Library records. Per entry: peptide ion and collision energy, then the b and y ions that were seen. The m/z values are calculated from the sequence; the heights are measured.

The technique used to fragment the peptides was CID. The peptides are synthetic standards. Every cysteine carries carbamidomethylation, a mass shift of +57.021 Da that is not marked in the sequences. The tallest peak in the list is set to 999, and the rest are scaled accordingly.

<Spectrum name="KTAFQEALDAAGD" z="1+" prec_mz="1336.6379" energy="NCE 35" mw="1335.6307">
<ions>
  <p Mz="576.314" int="111" ann="b5"/>
  <p Mz="632.289" int="55" ann="y7"/>
  <p Mz="705.357" int="333" ann="b6"/>
  <p Mz="761.331" int="111" ann="y8"/>
  <p Mz="776.394" int="444" ann="b7"/>
  <p Mz="889.478" int="611" ann="b8"/>
  <p Mz="1004.505" int="999" ann="b9"/>
  <p Mz="1075.542" int="444" ann="b10"/>
  <p Mz="1146.579" int="721" ann="b11"/>
  <p Mz="1203.600" int="111" ann="b12"/>
</ions>
</Spectrum>

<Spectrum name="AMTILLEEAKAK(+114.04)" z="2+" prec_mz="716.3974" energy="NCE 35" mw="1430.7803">
<ions>
  <p Mz="261.156" int="380" ann="y1"/>
  <p Mz="304.133" int="120" ann="b3"/>
  <p Mz="332.193" int="370" ann="y2"/>
  <p Mz="395.209" int="30" ann="y6^2+"/>
  <p Mz="417.217" int="220" ann="b4"/>
  <p Mz="460.288" int="639" ann="y3"/>
  <p Mz="508.293" int="90" ann="y8^2+"/>
  <p Mz="530.301" int="300" ann="b5"/>
  <p Mz="531.325" int="679" ann="y4"/>
  <p Mz="550.805" int="30" ann="b10^2+"/>
  <p Mz="564.835" int="110" ann="y9^2+"/>
  <p Mz="586.323" int="929" ann="b11^2+"/>
  <p Mz="615.359" int="460" ann="y10^2+"/>
  <p Mz="643.385" int="440" ann="b6"/>
  <p Mz="660.367" int="739" ann="y5"/>
  <p Mz="680.879" int="370" ann="y11^2+"/>
  <p Mz="772.427" int="260" ann="b7"/>
  <p Mz="789.410" int="999" ann="y6"/>
  <p Mz="901.470" int="310" ann="b8"/>
  <p Mz="902.494" int="929" ann="y7"/>
  <p Mz="972.507" int="460" ann="b9"/>
  <p Mz="1015.578" int="559" ann="y8"/>
  <p Mz="1100.602" int="150" ann="b10"/>
  <p Mz="1128.662" int="90" ann="y9"/>
  <p Mz="1171.639" int="599" ann="b11"/>
  <p Mz="1229.710" int="50" ann="y10"/>
</ions>
</Spectrum>

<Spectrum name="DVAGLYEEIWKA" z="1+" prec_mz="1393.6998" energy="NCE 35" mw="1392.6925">
<ions>
  <p Mz="404.229" int="20" ann="y3"/>
  <p Mz="456.245" int="90" ann="b5"/>
  <p Mz="517.313" int="100" ann="y4"/>
  <p Mz="619.309" int="110" ann="b6"/>
  <p Mz="646.356" int="190" ann="y5"/>
  <p Mz="748.351" int="240" ann="b7"/>
  <p Mz="775.398" int="170" ann="y6"/>
  <p Mz="877.394" int="879" ann="b8"/>
  <p Mz="938.462" int="180" ann="y7"/>
  <p Mz="990.478" int="999" ann="b9"/>
  <p Mz="1051.546" int="50" ann="y8"/>
  <p Mz="1108.567" int="220" ann="y9"/>
  <p Mz="1176.557" int="879" ann="b10"/>
  <p Mz="1179.604" int="180" ann="y10"/>
  <p Mz="1278.673" int="699" ann="y11"/>
  <p Mz="1304.652" int="120" ann="b11"/>
</ions>
</Spectrum>

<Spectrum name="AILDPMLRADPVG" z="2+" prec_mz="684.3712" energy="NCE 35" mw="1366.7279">
<ions>
  <p Mz="272.160" int="260" ann="y3"/>
  <p Mz="298.213" int="70" ann="b3"/>
  <p Mz="387.187" int="40" ann="y4"/>
  <p Mz="413.239" int="280" ann="b4"/>
  <p Mz="458.225" int="20" ann="y5"/>
  <p Mz="478.255" int="300" ann="y9^2+"/>
  <p Mz="510.292" int="20" ann="b5"/>
  <p Mz="535.769" int="70" ann="y10^2+"/>
  <p Mz="548.795" int="100" ann="b10^2+"/>
  <p Mz="592.311" int="370" ann="y11^2+"/>
  <p Mz="597.321" int="260" ann="b11^2+"/>
  <p Mz="614.326" int="160" ann="y6"/>
  <p Mz="641.333" int="70" ann="b6"/>
  <p Mz="646.855" int="769" ann="b12^2+"/>
  <p Mz="648.853" int="40" ann="y12^2+"/>
  <p Mz="727.410" int="60" ann="y7"/>
  <p Mz="754.417" int="110" ann="b7"/>
  <p Mz="858.450" int="40" ann="y8"/>
  <p Mz="910.518" int="90" ann="b8"/>
  <p Mz="955.503" int="999" ann="y9"/>
  <p Mz="981.555" int="110" ann="b9"/>
  <p Mz="1070.530" int="390" ann="y10"/>
  <p Mz="1096.582" int="709" ann="b10"/>
  <p Mz="1183.614" int="200" ann="y11"/>
  <p Mz="1193.635" int="10" ann="b11"/>
</ions>
</Spectrum>

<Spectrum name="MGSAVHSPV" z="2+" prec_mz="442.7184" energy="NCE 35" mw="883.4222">
<ions>
  <p Mz="189.069" int="310" ann="b2"/>
  <p Mz="215.139" int="400" ann="y2"/>
  <p Mz="276.101" int="180" ann="b3"/>
  <p Mz="302.171" int="320" ann="y3"/>
  <p Mz="335.652" int="30" ann="b7^2+"/>
  <p Mz="347.138" int="110" ann="b4"/>
  <p Mz="348.687" int="110" ann="y7^2+"/>
  <p Mz="377.198" int="60" ann="y8^2+"/>
  <p Mz="384.179" int="310" ann="b8^2+"/>
  <p Mz="538.298" int="340" ann="y5"/>
  <p Mz="583.266" int="320" ann="b6"/>
  <p Mz="609.336" int="290" ann="y6"/>
  <p Mz="670.298" int="310" ann="b7"/>
  <p Mz="696.367" int="609" ann="y7"/>
  <p Mz="753.389" int="999" ann="y8"/>
  <p Mz="767.350" int="60" ann="b8"/>
</ions>
</Spectrum>